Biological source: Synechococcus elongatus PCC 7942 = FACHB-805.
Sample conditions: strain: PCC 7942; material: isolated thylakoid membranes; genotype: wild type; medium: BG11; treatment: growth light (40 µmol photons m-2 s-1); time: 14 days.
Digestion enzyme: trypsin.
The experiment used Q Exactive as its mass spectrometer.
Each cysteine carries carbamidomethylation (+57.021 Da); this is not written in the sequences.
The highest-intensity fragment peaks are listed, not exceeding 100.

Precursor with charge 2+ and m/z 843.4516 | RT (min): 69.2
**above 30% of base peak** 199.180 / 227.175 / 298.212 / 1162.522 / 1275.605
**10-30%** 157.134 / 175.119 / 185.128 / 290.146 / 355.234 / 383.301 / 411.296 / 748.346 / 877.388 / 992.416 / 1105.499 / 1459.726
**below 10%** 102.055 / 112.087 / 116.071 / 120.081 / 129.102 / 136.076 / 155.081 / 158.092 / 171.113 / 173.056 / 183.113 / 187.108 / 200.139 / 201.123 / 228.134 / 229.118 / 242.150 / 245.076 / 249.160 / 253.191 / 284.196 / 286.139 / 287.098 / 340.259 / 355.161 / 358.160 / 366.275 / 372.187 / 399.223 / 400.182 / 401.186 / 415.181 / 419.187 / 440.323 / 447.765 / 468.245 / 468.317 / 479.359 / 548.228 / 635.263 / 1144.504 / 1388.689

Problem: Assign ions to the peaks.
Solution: [(298.212, "b3"), (227.175, "b2"), (1162.522, "y10"), (199.180, "a2"), (1275.605, "y11"), (175.119, "y1"), (992.416, "y8"), (411.296, "b4"), (877.388, "y7"), (1459.726, "y13"), (185.128, "int. IA"), (157.134, "int. IA-CO"), (383.301, "a4"), (290.146, "y2"), (355.234, "int. AILG"), (748.346, "y6"), (1105.499, "y9"), (635.263, "y5"), (419.187, "y3"), (1388.689, "y12"), (284.196, "int. ILG"), (201.123, "int. LS"), (286.139, "int. GLD"), (158.092, "y1-NH3"), (1144.504, "y10-H2O"), (171.113, "int. LG"), (399.223, "int. LGLD"), (358.160, "int. LDE"), (548.228, "y4"), (112.087, "Imm-R-NH3"), (229.118, "int. LD"), (245.076, "int. DE"), (415.181, "int. GLDE"), (183.113, "int. LS-H2O"), (102.055, "Imm-E")]

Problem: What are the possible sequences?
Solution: IIAILGLDELSEEDR (99%)

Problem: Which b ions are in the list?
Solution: b2, b3 and b4.

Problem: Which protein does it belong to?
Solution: ATP synthase subunit beta (atpD, Q31KS4), residues 394 to 408.

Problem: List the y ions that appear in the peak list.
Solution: y1, y2, y3, y4, y5, y6, y7, y8, y9, y10, y11, y12 and y13.

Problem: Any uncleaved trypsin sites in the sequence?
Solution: Count: 0.